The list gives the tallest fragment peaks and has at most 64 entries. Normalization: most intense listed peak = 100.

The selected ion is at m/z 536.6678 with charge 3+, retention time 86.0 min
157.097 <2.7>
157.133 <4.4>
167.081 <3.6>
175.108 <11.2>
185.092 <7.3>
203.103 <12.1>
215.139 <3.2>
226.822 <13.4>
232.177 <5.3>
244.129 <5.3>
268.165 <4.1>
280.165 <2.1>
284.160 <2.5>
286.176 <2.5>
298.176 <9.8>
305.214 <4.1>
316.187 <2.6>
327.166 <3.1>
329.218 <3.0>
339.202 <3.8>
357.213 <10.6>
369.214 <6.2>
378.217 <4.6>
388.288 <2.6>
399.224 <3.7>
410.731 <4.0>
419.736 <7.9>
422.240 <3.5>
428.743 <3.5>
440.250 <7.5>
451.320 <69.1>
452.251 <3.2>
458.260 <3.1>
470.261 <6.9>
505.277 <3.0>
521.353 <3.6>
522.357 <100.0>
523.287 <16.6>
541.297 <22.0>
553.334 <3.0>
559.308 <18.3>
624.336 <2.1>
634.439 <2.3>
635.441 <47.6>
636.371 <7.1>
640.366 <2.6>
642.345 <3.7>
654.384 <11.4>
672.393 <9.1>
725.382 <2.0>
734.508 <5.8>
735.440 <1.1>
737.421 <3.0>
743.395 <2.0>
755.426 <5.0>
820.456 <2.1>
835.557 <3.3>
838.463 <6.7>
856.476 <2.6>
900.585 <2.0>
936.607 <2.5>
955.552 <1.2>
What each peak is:
451.320 y1+
522.357 y2+
635.441 y3+
734.508 y4+
835.557 y5+
936.607 y6+
203.103 b2+
316.187 b3+
559.308 b6+
672.393 b7+
185.092 b2-H2O+
298.176 b3-H2O+
399.224 b4-H2O+
470.261 b5-H2O+
541.297 b6-H2O+
654.384 b7-H2O+
755.426 b8-H2O+
856.476 b9-H2O+
955.552 b10-H2O+
175.108 a2+
215.139 int(TL)
244.129 int(TAA)
268.165 int(LTA-H2O)
286.176 int(LTA)
357.213 int(LTAA)
305.214 whole tag
Assignment: TTLTAAITTVLAK(+304.21)
Chance of being right: 0.99
Precursor error: -0.9 ppm | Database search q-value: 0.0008

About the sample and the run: Digest: trypsin. Measurements were performed with Orbitrap Fusion Lumos as the instrument.